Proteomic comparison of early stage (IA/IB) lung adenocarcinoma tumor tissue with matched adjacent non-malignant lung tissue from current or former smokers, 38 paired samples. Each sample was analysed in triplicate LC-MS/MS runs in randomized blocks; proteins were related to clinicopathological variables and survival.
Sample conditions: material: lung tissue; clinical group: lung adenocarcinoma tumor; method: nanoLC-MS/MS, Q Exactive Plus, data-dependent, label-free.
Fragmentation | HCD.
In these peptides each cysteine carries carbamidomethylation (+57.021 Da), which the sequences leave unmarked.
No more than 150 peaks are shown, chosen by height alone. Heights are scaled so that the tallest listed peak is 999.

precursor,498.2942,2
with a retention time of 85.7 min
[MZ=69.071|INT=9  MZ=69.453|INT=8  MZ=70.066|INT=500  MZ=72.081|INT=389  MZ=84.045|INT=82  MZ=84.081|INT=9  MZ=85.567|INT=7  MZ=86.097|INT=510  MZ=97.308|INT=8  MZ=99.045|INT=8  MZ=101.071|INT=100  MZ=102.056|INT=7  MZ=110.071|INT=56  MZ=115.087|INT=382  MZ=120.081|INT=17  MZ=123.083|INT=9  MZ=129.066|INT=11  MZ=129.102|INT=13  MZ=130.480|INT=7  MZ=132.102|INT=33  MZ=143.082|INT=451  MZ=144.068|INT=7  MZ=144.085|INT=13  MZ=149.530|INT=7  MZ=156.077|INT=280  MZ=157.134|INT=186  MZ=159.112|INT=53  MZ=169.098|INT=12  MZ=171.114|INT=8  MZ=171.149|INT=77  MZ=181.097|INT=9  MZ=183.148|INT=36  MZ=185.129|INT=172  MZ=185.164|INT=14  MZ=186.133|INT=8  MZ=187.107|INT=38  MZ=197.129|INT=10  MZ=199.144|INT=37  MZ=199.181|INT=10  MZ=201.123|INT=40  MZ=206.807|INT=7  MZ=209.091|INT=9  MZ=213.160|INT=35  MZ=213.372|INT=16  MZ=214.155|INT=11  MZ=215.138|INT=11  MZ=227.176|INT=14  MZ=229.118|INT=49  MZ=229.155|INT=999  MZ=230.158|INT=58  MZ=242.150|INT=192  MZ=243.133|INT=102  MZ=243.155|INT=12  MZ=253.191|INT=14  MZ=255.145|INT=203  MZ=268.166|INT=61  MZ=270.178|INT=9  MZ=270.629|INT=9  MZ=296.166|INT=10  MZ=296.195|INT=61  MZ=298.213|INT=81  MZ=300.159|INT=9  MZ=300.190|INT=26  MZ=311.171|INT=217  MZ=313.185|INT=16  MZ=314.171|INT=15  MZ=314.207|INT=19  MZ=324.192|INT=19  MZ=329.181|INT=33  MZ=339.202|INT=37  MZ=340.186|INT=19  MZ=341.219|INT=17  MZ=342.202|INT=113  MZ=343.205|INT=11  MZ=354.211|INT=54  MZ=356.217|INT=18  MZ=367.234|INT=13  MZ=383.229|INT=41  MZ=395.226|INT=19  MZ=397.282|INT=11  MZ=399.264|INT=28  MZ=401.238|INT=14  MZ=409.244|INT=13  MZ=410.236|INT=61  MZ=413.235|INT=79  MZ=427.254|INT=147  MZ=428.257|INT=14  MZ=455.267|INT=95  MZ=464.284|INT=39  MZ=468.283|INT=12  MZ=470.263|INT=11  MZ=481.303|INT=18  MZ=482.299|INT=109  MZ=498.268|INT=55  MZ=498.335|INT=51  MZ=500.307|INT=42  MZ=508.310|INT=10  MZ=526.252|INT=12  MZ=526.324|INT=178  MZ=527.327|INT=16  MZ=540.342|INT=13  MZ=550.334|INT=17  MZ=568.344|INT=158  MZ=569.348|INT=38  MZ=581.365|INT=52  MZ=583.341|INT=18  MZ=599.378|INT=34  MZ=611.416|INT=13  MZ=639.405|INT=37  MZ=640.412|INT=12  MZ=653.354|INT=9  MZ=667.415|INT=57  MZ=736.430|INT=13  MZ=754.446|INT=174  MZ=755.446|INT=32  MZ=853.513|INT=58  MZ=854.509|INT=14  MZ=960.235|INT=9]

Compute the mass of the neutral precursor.
Neutral mass = 2 × (m/z − 1.00728) = 994.574 Da.

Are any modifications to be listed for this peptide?
Yes, carbamylation on the N-terminus.

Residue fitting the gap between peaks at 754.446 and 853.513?
The step is 99.067; valine (V) has residue mass 99.068 and matches it.

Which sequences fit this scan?
1. [+43.0058]-VVSVLTVVH (confidence 0.90)

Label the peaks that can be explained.
156.077 [y1] | 255.145 [y2] | 354.211 [y3] | 455.267 [y4] | 568.344 [y5] | 667.415 [y6] | 754.446 [y7] | 853.513 [y8] | 143.082 [b1] | 242.150 [b2] | 329.181 [b3] | 550.334 [y5-H2O] | 736.430 [y7-H2O] | 311.171 [b3-H2O] | 410.236 [b4-H2O] | 115.087 [a1] | 214.155 [a2] | 159.112 [VS-CO internal] | 169.098 [VS-H2O internal] | 171.149 [VV-CO internal] | 185.164 [VL-CO internal] | 187.107 [VS internal] | 197.129 [LT-H2O internal] | 199.144 [VV internal] | 201.123 [TV internal] | 213.160 [VL internal] | 215.138 [LT internal] | 296.195 [VLT-H2O internal] | 300.190 [SVL internal] | 314.207 [VLT internal] | 401.238 [SVLT internal] | 72.081 [immonium V] | 86.097 [immonium L/I] | 110.071 [immonium H] | 144.085 [b1 13C] | 243.155 [b2 13C] | 569.348 [y5 13C] | 755.446 [y7 13C] | 854.509 [y8 13C]

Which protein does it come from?
Immunoglobulin heavy constant gamma 2 (IGHG2, P01859), residues 181 to 189.

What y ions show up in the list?
y1, y2, y3, y4, y5, y6, y7 and y8.

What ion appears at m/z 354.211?
The peak at m/z 354.211 belongs to y3, i.e. the last 3 residues (VVH), charge 1+.

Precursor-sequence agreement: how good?
The m/z calculates to 498.2978, so the error is -7.3 ppm.